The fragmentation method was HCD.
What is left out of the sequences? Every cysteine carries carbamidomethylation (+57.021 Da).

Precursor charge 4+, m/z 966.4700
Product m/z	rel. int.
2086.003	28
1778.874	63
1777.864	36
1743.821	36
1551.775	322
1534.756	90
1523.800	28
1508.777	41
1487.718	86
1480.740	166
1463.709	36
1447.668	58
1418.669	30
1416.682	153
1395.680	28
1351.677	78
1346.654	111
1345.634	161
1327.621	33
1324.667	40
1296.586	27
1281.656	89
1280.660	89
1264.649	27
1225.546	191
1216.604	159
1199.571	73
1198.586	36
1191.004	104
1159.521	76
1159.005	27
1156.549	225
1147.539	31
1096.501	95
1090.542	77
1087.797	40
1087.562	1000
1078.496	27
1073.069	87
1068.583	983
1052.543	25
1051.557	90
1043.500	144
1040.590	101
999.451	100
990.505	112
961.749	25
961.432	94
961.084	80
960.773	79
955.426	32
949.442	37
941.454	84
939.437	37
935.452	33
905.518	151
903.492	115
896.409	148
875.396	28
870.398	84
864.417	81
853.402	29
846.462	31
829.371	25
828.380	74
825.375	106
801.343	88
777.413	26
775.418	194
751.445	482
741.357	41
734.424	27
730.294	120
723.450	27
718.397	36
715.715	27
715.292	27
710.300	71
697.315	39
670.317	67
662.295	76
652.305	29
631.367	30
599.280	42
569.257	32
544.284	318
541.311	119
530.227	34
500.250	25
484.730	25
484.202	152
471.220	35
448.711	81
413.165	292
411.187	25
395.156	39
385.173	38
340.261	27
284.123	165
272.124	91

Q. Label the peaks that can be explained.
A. 631.367 y5 | 718.397 y6 | 775.418 y7 | 846.462 y8 | 990.505 y10 | 1087.562 y11 | 544.284 y11++ | 1216.604 y12 | 1345.634 y13 | 1416.682 y14 | 1487.718 y15 | 1743.821 y18 | 2086.003 y22 | 1043.500 y22++ | 1156.549 y24++ | 541.311 b4 | 751.445 b6 | 905.518 b8 | 1068.583 b9 | 1280.660 b11 | 1480.740 b13 | 1551.775 b14 | 1777.864 b16 | 1198.586 y12-H2O | 1199.571 y12-NH3 | 1147.539 y24-H2O++ | 734.424 b6-NH3 | 1051.557 b9-NH3 | 1463.709 b13-NH3 | 1534.756 b14-NH3 | 723.450 a6 | 1040.590 a9 | 272.124 int(AEA) | 284.123 int(PDA) | 411.187 int(PEPS) | 413.165 int(PDAE) | 471.220 int(PSSAGA) | 484.202 int(PDAEA) | 530.227 int(PGYPD) | 569.257 int(PEPSSA) | 1281.656 b11 M+1 | 1778.874 b16 M+1

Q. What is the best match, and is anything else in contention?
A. [+43.0058]-IVERPLPGYPDAEAPEPSSAGAQAAEEPSGAGSEELIK
Reliability: very strong, 99%

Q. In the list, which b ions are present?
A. b4, b6, b8, b9, b11, b13, b14 and b16.